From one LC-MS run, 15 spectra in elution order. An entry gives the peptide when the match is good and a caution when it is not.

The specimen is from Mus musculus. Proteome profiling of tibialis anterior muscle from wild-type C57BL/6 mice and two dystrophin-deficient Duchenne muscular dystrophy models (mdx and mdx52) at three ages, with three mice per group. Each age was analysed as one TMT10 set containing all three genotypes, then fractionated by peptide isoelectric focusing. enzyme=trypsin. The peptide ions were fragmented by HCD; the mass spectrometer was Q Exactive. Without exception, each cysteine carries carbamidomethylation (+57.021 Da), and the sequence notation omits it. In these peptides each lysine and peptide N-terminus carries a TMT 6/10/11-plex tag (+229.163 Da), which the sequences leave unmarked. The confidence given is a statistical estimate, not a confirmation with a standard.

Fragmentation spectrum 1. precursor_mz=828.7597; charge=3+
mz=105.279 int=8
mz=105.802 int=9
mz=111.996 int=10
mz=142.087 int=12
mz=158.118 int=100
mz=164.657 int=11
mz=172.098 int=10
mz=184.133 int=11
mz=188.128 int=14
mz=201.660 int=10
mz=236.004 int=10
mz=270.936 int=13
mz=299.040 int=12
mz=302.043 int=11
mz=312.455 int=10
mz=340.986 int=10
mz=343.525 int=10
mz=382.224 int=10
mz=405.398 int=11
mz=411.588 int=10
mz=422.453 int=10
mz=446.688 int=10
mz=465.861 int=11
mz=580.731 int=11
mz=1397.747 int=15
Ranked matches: no peptide assigned

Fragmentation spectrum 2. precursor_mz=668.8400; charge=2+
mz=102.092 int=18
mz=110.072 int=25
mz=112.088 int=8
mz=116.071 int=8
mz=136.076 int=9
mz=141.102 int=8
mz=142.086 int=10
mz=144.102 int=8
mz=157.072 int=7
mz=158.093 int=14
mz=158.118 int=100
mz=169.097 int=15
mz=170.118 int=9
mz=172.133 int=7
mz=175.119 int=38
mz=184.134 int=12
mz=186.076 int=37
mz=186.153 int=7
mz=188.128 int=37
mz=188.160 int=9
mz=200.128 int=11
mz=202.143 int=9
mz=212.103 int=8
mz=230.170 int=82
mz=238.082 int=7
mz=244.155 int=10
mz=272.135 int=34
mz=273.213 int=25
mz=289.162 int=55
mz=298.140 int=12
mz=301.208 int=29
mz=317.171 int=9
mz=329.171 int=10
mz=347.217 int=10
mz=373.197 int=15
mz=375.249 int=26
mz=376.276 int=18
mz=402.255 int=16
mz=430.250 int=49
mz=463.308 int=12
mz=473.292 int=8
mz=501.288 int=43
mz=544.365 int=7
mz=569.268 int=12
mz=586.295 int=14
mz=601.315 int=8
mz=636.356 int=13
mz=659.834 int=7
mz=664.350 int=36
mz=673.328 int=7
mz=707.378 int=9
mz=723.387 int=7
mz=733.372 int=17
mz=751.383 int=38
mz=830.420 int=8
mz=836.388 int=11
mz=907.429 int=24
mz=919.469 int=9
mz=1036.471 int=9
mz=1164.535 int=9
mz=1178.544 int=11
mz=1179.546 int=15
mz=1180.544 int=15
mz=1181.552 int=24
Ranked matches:
- AEAYSPAENR, 0.99
Molecular formula: C54[13C]4H90N15[15N]O20; From protein: ATP-binding cassette sub-family D member 2 (Abcd2, Q61285); Taxon: Mus musculus
Marked peaks: y1 at 175.119, y2 at 289.162, y5 at 586.295, y6 at 673.328, y7 at 836.388, y8 at 907.429, y9 at 1036.471, b1 at 301.208, b2 at 430.250, b3 at 501.288, b4 at 664.350, b5 at 751.383, b7 at 919.469, y1-NH3 at 158.093, y2-NH3 at 272.135, y5-NH3 at 569.268, b5-H2O at 733.372, b6-H2O at 830.420, a1 at 273.213, a2 at 402.255, a3 at 473.292, a4 at 636.356, a5 at 723.387, parent-H2O^2 at 659.834, internal-PA-CO at 141.102, internal-PA at 169.097, internal-PAE at 298.140, imm. R-NH3 at 112.088, imm. Y at 136.076, cleaved tag at 230.170

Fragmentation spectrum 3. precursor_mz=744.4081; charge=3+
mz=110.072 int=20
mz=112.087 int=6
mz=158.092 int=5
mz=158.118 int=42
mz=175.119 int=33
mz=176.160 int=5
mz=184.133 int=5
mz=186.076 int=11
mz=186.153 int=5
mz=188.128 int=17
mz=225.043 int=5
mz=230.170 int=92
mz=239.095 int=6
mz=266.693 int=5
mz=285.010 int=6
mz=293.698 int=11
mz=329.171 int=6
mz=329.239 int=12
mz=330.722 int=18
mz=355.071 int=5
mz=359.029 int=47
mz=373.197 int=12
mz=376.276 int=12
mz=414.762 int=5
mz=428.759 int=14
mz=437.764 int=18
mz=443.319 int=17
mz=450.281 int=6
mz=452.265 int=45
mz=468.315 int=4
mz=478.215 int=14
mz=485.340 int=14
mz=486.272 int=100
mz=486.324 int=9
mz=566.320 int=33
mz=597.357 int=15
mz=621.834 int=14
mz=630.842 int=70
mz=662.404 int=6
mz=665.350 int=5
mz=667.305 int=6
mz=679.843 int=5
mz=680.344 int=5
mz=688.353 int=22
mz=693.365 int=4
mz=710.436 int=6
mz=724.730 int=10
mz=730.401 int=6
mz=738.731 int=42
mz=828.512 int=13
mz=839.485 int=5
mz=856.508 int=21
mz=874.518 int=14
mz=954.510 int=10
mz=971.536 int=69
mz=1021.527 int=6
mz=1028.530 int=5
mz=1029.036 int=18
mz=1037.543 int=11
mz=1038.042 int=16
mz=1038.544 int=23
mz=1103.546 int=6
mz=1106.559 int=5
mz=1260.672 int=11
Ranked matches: unassigned

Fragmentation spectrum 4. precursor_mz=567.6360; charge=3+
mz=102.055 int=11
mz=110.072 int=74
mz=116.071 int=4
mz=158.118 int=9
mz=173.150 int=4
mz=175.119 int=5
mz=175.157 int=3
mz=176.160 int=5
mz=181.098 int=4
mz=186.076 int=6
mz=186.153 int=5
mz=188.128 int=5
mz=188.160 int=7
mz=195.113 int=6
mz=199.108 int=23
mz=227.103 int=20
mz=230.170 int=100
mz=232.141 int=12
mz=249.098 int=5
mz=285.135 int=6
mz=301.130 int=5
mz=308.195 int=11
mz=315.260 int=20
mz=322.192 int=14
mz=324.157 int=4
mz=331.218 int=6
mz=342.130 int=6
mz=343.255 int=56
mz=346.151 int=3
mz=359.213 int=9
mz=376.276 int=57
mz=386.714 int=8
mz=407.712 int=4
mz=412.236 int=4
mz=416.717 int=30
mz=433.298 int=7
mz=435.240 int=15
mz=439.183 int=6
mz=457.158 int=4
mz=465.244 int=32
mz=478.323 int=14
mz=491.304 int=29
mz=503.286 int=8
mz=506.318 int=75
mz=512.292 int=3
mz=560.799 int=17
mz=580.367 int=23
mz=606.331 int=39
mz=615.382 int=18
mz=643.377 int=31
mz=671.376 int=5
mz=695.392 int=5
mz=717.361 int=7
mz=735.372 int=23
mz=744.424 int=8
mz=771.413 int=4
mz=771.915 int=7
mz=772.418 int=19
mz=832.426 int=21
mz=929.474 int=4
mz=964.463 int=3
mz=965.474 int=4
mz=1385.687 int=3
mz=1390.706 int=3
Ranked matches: no reliable match

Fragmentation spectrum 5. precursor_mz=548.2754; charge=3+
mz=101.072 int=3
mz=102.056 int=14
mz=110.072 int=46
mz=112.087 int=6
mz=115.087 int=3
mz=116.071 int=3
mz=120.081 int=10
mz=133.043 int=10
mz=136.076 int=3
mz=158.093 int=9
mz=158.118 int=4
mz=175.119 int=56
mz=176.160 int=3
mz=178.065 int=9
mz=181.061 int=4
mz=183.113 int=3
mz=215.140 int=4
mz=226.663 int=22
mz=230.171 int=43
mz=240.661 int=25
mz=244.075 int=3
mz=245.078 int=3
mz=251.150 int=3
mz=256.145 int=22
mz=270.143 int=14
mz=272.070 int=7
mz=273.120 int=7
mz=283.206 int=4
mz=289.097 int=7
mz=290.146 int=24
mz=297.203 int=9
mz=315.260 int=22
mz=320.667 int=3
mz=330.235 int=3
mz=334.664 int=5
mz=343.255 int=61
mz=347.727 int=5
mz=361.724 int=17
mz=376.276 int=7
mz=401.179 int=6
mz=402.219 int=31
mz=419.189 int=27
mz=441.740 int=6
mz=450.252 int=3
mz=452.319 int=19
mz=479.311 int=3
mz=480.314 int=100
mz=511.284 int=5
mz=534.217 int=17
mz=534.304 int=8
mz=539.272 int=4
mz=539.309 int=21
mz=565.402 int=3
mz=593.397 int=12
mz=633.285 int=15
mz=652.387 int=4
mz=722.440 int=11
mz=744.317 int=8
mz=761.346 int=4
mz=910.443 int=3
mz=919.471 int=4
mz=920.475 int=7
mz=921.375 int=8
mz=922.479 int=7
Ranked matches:
- IHLECQVDEDR, 0.99
Molecular formula: C65[13C]4H112N19[15N]O24S; From protein: Titin (Ttn, A2ASS6); Taxon: Mus musculus
Marked peaks: y1 at 175.119, y2 at 290.146, y3 at 419.189, y4 at 534.217, y5 at 633.285, y6 at 761.346, y7 at 921.375, b1 at 343.255, b2 at 480.314, b2^2 at 240.661, b3 at 593.397, b3^2 at 297.203, b4 at 722.440, b4^2 at 361.724, b5^2 at 441.740, y1-NH3 at 158.093, y2-NH3 at 273.120, y3-H2O at 401.179, y6-NH3 at 744.317, a1 at 315.260, a2 at 452.319, a3 at 565.402, internal-DE at 245.078, internal-HL at 251.150, internal-CQ at 289.097, imm. Q at 101.072, imm. E at 102.056, imm. H at 110.072, imm. R-NH3 at 112.087, imm. C(cam) at 133.043, cleaved tag at 230.171

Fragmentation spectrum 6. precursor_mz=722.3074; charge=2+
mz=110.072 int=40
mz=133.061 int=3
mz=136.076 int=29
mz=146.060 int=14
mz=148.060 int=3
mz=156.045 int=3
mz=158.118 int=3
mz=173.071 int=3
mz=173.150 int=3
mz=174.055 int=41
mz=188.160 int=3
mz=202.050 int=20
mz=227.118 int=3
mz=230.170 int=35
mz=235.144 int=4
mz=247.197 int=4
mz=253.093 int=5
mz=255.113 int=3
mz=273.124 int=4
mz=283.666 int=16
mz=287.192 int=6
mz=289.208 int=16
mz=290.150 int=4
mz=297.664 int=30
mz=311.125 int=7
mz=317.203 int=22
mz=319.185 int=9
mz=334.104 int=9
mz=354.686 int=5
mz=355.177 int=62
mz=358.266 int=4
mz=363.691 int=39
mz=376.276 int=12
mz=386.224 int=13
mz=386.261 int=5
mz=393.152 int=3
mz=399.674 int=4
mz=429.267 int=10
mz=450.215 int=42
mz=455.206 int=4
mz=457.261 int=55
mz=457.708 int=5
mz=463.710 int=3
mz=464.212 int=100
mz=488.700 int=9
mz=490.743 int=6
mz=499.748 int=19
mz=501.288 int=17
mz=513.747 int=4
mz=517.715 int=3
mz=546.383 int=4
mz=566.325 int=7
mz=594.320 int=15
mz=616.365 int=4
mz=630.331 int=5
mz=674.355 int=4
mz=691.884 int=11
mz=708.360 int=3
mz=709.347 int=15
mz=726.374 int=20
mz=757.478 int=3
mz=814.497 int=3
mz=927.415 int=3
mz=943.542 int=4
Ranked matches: not identified

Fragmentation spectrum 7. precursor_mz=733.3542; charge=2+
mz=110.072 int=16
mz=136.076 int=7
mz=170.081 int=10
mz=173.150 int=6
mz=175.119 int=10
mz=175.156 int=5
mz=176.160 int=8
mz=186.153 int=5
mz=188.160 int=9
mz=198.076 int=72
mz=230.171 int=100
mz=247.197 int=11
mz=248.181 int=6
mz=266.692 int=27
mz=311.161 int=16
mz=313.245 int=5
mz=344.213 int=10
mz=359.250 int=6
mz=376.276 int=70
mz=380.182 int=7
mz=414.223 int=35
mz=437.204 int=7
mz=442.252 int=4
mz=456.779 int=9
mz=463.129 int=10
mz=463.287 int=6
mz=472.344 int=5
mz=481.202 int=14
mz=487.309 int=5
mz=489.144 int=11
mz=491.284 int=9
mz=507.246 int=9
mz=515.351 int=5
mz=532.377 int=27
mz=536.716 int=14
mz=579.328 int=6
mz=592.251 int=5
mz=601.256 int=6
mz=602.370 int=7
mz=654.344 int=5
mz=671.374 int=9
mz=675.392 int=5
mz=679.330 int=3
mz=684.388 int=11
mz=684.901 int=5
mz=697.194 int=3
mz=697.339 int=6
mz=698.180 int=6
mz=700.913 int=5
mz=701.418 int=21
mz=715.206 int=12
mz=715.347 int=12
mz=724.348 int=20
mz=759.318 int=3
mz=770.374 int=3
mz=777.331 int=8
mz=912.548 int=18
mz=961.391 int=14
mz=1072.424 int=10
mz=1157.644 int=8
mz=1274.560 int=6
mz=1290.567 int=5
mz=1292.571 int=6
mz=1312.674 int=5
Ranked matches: no confident match

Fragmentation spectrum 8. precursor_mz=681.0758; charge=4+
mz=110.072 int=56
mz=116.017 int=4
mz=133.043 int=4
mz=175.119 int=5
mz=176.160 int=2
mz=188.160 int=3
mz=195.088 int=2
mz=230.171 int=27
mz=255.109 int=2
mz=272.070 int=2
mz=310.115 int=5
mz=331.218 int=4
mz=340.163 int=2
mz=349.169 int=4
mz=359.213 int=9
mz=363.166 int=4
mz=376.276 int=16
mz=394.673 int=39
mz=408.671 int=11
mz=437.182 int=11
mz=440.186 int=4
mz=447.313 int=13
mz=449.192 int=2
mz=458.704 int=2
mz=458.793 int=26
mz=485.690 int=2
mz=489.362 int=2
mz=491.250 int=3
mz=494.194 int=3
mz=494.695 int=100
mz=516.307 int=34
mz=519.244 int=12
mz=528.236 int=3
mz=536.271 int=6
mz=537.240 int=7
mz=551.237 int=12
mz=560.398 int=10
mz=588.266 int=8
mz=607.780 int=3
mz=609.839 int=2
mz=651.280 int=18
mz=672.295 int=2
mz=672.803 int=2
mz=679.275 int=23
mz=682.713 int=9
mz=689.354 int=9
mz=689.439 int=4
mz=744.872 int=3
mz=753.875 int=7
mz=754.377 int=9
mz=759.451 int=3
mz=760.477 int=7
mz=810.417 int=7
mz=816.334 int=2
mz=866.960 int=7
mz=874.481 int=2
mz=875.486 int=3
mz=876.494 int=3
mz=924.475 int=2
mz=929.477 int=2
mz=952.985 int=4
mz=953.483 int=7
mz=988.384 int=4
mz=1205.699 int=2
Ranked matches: unidentified

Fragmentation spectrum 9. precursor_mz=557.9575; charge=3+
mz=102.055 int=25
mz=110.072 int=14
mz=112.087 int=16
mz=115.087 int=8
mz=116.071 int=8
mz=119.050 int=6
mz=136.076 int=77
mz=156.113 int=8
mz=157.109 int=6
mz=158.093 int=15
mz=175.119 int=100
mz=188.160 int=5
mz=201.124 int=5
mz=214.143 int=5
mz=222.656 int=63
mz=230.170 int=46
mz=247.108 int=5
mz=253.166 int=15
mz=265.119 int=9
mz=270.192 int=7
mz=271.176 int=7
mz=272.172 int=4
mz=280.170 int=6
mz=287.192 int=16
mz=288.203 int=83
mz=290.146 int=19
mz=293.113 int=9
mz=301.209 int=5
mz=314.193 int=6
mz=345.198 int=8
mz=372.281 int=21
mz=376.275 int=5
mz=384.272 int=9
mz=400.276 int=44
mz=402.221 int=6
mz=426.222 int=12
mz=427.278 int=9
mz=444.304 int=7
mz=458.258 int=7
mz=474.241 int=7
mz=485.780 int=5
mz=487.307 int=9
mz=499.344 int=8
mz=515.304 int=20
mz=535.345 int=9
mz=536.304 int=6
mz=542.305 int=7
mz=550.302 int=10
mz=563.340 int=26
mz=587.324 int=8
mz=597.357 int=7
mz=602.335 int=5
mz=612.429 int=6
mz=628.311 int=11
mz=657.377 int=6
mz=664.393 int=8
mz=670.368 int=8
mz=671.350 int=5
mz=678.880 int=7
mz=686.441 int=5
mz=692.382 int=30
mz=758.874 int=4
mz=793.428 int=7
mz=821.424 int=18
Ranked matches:
- GIYEEYEDIRR, 0.99
Molecular formula: C71[13C]4H115N18[15N]O24; From protein: Tyrosine-protein phosphatase non-receptor type 9 (Ptpn9, O35239); Taxon: Mus musculus
Marked peaks: y1 at 175.119, y3 at 444.304, y3^2 at 222.656, y4^2 at 280.170, y6^2 at 426.222, b1 at 287.192, b2 at 400.276, b3 at 563.340, b4 at 692.382, b5 at 821.424, y1-H2O at 157.109, y1-NH3 at 158.093, y2-NH3 at 314.193, y3-NH3 at 427.278, y3-NH3^2 at 214.143, y4-NH3 at 542.305, y5-H2O at 670.368, y5-NH3 at 671.350, a2 at 372.281, a3 at 535.345, a5 at 793.428, internal-YE-CO at 265.119, internal-IR at 270.192, internal-YE at 293.113, imm. E at 102.055, imm. R-NH3 at 112.087, imm. Y at 136.076, cleaved tag at 230.170

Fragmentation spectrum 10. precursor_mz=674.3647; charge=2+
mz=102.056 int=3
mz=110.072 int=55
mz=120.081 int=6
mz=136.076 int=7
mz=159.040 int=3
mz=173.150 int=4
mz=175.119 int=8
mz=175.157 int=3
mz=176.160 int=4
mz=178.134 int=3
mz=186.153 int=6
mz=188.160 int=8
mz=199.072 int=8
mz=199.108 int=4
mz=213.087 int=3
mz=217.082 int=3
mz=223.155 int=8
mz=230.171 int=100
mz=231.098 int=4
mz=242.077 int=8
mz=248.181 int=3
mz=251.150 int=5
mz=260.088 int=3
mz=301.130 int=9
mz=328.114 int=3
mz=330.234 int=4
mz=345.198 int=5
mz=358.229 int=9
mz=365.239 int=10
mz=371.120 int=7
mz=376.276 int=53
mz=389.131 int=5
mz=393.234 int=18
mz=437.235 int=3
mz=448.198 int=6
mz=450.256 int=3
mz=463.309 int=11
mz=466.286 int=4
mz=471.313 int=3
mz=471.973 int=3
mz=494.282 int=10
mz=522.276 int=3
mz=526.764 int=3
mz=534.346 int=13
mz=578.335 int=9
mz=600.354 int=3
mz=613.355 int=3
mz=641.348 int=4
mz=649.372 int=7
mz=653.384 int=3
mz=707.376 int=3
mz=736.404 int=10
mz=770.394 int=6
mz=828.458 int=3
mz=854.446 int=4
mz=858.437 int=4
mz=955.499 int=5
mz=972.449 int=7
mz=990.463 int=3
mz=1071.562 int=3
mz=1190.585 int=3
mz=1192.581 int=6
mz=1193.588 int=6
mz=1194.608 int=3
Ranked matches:
- YTFESDK, 0.98
Molecular formula: C56[13C]8H96N10[15N]2O19; From protein: Titin (Ttn, A2ASS6); Taxon: Mus musculus
Marked peaks: y1 at 376.276, y3 at 578.335, y4 at 707.376, y5 at 854.446, y6 at 955.499, b1 at 393.234, b2 at 494.282, b3 at 641.348, b4 at 770.394, b6 at 972.449, a1 at 365.239, a2 at 466.286, a3 at 613.355, imm. E at 102.056, imm. F at 120.081, imm. Y at 136.076, cleaved tag at 230.171

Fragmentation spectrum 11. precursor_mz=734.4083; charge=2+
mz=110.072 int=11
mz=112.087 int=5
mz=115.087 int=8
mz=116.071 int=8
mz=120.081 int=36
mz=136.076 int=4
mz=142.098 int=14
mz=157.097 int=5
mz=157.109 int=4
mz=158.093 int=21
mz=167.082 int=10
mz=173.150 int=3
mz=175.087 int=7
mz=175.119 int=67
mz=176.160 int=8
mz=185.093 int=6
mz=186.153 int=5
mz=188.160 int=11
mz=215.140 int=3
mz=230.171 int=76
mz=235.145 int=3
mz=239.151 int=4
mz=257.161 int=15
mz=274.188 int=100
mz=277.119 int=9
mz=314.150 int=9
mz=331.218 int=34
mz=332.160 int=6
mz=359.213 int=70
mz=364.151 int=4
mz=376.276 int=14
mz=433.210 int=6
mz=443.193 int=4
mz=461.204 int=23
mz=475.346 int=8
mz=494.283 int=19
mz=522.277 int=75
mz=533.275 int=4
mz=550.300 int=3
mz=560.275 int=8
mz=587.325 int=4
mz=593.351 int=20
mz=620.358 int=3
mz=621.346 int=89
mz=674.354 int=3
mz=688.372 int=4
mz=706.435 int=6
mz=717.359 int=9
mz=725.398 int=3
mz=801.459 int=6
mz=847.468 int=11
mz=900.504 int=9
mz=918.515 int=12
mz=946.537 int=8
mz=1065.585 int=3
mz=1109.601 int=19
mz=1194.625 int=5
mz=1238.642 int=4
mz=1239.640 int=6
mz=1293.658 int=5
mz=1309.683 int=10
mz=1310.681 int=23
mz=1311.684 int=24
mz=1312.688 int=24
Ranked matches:
- EYVLPSFEVR, 0.99
Molecular formula: C66[13C]4H107N14[15N]O19; From protein: Complement C3 (C3, P01027); Taxon: Mus musculus
Marked peaks: y1 at 175.119, y2 at 274.188, y4 at 550.300, y7 at 847.468, y8 at 946.537, y9 at 1109.601, b1 at 359.213, b2 at 522.277, b3 at 621.346, b6 at 918.515, b7 at 1065.585, b8 at 1194.625, y1-H2O at 157.109, y1-NH3 at 158.093, y2-NH3 at 257.161, y4-NH3 at 533.275, y6-NH3 at 717.359, b6-H2O at 900.504, a1 at 331.218, a2 at 494.283, a3 at 593.351, parent-H2O^2 at 725.398, internal-PS-CO at 157.097, internal-PS-H2O at 167.082, internal-PS at 185.093, internal-FE at 277.119, internal-PSF-H2O at 314.150, internal-PSF at 332.160, internal-SFE at 364.151, internal-PSFE at 461.204, internal-PSFEV at 560.275, imm. R-NH3 at 112.087, imm. F at 120.081, imm. Y at 136.076, cleaved tag at 230.171

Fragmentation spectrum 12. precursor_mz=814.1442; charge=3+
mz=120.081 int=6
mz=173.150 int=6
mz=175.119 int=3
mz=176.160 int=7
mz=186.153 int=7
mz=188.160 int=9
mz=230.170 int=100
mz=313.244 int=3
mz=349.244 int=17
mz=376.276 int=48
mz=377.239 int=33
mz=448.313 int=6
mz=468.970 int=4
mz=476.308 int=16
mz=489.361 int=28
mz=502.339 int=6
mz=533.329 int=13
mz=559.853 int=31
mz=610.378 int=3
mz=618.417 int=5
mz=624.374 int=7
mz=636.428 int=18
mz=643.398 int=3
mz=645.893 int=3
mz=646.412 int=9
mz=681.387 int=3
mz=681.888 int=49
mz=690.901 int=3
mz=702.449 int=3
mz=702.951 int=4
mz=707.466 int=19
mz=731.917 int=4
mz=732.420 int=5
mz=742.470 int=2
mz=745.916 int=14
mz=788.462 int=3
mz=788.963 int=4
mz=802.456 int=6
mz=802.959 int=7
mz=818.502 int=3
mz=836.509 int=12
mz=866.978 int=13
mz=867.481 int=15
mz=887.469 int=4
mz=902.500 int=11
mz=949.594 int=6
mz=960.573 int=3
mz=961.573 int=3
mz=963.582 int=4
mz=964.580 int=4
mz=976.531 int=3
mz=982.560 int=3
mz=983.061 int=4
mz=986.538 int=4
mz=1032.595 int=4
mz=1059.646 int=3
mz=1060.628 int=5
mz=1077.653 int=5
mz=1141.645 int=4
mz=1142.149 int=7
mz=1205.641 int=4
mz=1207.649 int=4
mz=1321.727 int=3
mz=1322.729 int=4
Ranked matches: unassigned

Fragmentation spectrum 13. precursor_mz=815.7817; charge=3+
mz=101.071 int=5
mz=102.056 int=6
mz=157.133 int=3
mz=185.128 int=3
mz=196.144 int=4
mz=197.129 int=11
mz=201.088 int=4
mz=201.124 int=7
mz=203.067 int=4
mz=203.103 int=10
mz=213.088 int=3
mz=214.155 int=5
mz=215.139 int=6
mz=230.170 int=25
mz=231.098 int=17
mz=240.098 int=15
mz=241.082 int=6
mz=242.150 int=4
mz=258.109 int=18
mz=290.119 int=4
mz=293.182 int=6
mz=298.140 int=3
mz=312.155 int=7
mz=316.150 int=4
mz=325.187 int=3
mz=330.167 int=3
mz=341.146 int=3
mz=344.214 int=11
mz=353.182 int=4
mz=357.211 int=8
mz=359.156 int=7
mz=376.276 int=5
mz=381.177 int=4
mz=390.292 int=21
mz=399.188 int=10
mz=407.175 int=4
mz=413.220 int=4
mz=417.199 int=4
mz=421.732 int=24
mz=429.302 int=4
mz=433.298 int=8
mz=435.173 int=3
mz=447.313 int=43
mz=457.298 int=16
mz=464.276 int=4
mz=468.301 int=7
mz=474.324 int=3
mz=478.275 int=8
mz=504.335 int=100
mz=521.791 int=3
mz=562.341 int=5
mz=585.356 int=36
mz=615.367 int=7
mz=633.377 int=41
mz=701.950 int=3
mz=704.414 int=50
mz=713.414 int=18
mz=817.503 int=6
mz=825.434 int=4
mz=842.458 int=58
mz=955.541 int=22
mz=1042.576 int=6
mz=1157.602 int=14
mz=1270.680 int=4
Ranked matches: unidentified

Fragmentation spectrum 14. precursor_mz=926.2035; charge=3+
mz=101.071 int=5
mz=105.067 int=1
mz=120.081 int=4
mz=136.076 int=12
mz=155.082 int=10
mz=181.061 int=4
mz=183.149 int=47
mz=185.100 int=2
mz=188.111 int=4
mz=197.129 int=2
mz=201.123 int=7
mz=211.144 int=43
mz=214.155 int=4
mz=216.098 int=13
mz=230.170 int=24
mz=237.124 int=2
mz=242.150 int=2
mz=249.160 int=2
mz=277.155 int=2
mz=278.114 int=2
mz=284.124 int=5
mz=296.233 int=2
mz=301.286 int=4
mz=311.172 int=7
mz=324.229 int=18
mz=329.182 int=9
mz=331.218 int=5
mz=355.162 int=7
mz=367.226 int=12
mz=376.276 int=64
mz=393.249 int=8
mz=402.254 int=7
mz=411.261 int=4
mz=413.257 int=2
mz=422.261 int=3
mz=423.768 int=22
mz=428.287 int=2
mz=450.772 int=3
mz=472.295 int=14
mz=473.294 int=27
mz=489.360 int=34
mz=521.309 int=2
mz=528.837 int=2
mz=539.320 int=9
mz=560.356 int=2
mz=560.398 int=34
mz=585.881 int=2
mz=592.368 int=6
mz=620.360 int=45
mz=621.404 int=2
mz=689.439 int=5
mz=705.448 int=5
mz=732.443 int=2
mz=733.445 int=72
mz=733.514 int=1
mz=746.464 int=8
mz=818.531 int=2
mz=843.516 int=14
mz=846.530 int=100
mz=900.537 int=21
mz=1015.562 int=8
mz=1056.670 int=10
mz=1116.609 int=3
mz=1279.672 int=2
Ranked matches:
- TAAFLLPILSQIYTDGPGEALK, 0.99
Molecular formula: C124[13C]8H212N26[15N]2O36; From protein: ATP-dependent RNA helicase DDX3Y (Ddx3y, Q62095); Taxon: Mus musculus
Marked peaks: y1 at 376.276, y2 at 489.360, y3 at 560.398, y4 at 689.439, y5 at 746.464, y6 at 843.516, y6^2 at 422.261, y7 at 900.537, y7^2 at 450.772, y8 at 1015.562, y9 at 1116.609, y10 at 1279.672, b1 at 331.218, b2 at 402.254, b3 at 473.294, b4 at 620.360, b5 at 733.445, b6 at 846.530, b8 at 1056.670, y6-H2O^2 at 413.257, a4 at 592.368, a5 at 705.448, a6 at 818.531, internal-GP at 155.082, internal-LP-CO at 183.149, internal-LS at 201.123, internal-LP at 211.144, internal-QI-CO at 214.155, internal-SQ at 216.098, internal-QI at 242.150, internal-IY-CO at 249.160, internal-IY at 277.155, internal-PGE at 284.124, internal-LSQ-H2O at 311.172, internal-LLP at 324.229, internal-LSQ at 329.182, internal-PGEA at 355.162, internal-PILS at 411.261, internal-PILSQ at 539.320, imm. Q at 101.071, imm. F at 120.081, imm. Y at 136.076, cleaved tag at 230.170

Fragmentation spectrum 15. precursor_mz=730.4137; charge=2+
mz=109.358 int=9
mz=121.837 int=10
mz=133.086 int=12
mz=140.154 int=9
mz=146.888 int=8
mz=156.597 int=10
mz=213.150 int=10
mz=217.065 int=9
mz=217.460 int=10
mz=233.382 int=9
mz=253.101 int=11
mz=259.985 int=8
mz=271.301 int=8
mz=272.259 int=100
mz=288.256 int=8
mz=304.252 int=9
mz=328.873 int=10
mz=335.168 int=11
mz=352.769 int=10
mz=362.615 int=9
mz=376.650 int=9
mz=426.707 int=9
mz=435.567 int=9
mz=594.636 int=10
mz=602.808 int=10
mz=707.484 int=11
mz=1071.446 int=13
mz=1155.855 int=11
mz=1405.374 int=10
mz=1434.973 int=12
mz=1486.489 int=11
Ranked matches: unassigned